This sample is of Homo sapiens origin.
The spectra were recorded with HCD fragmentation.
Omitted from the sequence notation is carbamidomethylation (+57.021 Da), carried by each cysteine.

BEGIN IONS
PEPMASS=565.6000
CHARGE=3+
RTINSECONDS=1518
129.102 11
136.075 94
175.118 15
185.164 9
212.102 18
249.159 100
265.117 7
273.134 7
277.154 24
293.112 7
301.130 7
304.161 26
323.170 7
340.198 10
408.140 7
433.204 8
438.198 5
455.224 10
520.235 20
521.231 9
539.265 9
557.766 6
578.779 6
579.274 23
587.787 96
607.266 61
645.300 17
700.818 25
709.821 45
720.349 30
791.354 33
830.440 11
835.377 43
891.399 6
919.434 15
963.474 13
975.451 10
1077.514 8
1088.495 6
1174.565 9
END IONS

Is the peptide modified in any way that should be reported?
Negative.

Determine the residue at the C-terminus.
Arginine [R].

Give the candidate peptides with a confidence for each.
LYEDPNKDLSSEER
Probability correct: 0.99
Next best: none close

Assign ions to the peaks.
136.075 immonium Y, 175.118 y(1), 212.102 PN internal, 249.159 a(2), 265.117 YE-CO internal, 277.154 b(2), 293.112 YE internal, 304.161 y(2), 340.198 PNK internal, 408.140 YED internal, 433.204 y(3), 455.224 DPNK internal, 520.235 y(4), 539.265 y(9)++, 578.779 y(10)-H2O++, 579.274 b(10)-H2O++, 587.787 y(10)++, 607.266 y(5), 645.300 y(11)++, 700.818 y(12)-H2O++, 709.821 y(12)++, 720.349 y(6), 791.354 y(13)++, 835.377 y(7), 963.474 y(8), 1077.514 y(9), 1174.565 y(10)

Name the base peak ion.
Identity of m/z 249.159: a(2) - the first 2 residues (LY), charge 1+, minus CO.

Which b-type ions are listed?
b2.

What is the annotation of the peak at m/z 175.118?
The signal at m/z 175.118 is annotated y(1): the last residue (R), charge 1+.